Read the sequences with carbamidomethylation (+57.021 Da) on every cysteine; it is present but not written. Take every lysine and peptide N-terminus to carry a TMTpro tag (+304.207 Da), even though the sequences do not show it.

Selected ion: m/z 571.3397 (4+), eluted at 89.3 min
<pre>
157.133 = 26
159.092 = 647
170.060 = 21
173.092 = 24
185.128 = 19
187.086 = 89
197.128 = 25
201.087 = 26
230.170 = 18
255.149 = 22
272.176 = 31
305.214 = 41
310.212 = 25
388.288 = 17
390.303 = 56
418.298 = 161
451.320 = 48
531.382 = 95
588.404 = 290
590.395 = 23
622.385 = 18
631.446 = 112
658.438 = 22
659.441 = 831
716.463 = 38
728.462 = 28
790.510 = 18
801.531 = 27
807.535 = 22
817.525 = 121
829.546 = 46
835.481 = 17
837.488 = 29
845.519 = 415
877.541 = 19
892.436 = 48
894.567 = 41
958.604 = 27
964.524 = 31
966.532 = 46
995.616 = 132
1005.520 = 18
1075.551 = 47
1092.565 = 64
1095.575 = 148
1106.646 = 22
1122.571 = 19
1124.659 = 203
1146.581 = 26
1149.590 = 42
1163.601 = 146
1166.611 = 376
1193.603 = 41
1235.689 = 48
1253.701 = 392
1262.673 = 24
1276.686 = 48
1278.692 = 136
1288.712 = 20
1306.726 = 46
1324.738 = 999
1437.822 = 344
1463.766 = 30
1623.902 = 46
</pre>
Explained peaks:
ion	m/z
int LA-CO	157.133
immonium W	159.092
int AE-CO	173.092
int LA	185.128
int AE	201.087
whole tag	305.214
a1	390.303
b1	418.298
y1	451.320
b2	531.382
b3	588.404
y2-NH3	590.395
a4	631.446
b4	659.441
y4-NH3	790.510
y4	807.535
a5	817.525
b5	845.519
y5-NH3	877.541
y5	894.567
b6	958.604
y6	995.616
y7-H2O	1106.646
y7	1124.659
y8-H2O	1235.689
y8	1253.701
y9-H2O	1306.726
y9	1324.738
y10	1437.822
y11	1623.902
Putative IDs:
- ILGAWLAEETSSLRK - 99%
Mods: only the fixed ones
Precursor mass error: +0.3 ppm
Protein: Neurochondrin (Ncdn, O35095)
Location: 398-412
Species: Rattus norvegicus
Observed mass: 2281.330 Da
Residues the ladder does not order: S12-R14

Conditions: The biological source of the sample is Rattus norvegicus. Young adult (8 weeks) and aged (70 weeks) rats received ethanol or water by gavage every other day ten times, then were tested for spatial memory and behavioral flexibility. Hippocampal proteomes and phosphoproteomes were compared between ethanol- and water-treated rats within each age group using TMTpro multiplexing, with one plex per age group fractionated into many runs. Conditions of this sample: material: hippocampus; time: aged (70 weeks old at start); tmt mix: ethanol gavage and water gavage rats; fraction: 19. The digestion used trypsin. MS instrument: Q Exactive HF.